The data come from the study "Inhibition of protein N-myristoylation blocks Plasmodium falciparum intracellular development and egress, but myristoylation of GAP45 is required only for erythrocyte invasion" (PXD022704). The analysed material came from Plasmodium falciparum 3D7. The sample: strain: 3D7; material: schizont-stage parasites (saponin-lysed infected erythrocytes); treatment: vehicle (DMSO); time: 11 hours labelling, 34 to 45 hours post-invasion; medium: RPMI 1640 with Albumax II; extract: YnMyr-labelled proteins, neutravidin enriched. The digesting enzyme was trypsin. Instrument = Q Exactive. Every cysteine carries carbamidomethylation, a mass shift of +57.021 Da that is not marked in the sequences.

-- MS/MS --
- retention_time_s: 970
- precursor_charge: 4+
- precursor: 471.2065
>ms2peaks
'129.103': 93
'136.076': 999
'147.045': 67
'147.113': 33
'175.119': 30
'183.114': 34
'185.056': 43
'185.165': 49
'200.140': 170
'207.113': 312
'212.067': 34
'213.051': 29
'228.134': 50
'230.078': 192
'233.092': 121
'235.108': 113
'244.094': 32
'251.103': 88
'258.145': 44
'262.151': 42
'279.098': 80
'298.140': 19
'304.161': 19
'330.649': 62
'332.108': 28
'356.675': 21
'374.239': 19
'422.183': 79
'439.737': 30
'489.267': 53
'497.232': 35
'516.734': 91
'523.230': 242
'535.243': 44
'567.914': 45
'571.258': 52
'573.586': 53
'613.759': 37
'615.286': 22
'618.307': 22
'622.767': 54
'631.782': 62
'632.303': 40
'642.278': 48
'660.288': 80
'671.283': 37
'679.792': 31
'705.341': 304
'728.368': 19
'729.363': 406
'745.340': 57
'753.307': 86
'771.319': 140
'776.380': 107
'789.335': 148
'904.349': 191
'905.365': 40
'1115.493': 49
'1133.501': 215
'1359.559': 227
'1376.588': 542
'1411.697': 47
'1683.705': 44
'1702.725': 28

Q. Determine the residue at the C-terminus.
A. Arginine [R].

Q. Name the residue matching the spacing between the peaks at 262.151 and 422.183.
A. The two peaks differ by 160.032; this matches cysteine (C) with carbamidomethylation, residue mass 160.031.

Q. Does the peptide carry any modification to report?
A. No modifications to list.

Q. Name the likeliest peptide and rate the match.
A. YDNINETKDEHTCSR
Confidence in the match: secure

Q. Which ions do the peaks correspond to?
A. 136.076 = immonium Y, 175.119 = y1, 200.140 = NI-CO internal, 228.134 = NI internal, 230.078 = DN internal, 244.094 = NE internal, 251.103 = a2, 262.151 = y2, 279.098 = b2, 330.649 = y5²⁺, 422.183 = y3, 497.232 = y12³⁺, 516.734 = y8²⁺, 523.230 = y4, 535.243 = y13³⁺, 573.586 = y14³⁺, 622.767 = y10-H2O²⁺, 631.782 = y10²⁺, 642.278 = y5-H2O, 660.288 = y5, 679.792 = y11-H2O²⁺, 745.340 = y12²⁺, 771.319 = y6-H2O, 789.335 = y6, 1115.493 = y9-H2O, 1133.501 = y9, 1376.588 = y11

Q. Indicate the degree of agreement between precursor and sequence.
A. Calculated m/z: 471.2063; error: +0.5 ppm.

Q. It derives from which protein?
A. Serine-repeat antigen protein 6 (SERA6, Q9TY96), residues 970 to 984.